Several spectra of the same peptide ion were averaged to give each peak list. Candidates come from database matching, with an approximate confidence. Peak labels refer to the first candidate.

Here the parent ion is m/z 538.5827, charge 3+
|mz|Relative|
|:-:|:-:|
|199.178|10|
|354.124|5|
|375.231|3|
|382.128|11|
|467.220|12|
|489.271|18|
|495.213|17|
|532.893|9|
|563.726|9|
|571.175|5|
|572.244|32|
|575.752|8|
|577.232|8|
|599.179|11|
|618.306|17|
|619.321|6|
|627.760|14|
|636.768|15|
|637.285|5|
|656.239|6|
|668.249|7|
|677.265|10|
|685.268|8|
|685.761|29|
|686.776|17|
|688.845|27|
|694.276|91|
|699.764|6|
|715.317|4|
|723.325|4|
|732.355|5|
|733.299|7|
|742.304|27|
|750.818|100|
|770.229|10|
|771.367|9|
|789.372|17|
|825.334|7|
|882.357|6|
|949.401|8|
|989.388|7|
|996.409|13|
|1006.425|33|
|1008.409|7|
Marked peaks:
ion	m/z
y3	375.231
y4	489.271
y5	618.306
y6	732.355
y7	789.372
y8	949.401
y9	1006.425
y10++	572.244
y11++	636.768
y12++	694.276
y13++	750.818
b7	825.334
b8	882.357
b9	996.409
y6-NH3	715.317
y7-H2O	771.367
y9-NH3	989.388
y10-NH3++	563.726
y11-H2O++	627.760
y12-H2O++	685.268
y12-NH3++	685.761
y13-NH3++	742.304
a2	199.178
precursor-NH3+++	532.893
internal DEH	382.128
internal LDEH	495.213
Top hit: LLDEHGC[+57.0215]GNENLSR
Certainty: 0.99
Modifications: carbamidomethylation on C7; Theoretical neutral mass: 1612.7264 Da; Share of listed intensity explained: 76%; Cleavages seen: 11 of 13

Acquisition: In terms of species, the sample is from Zea mays. Precursor fragmentation: CID.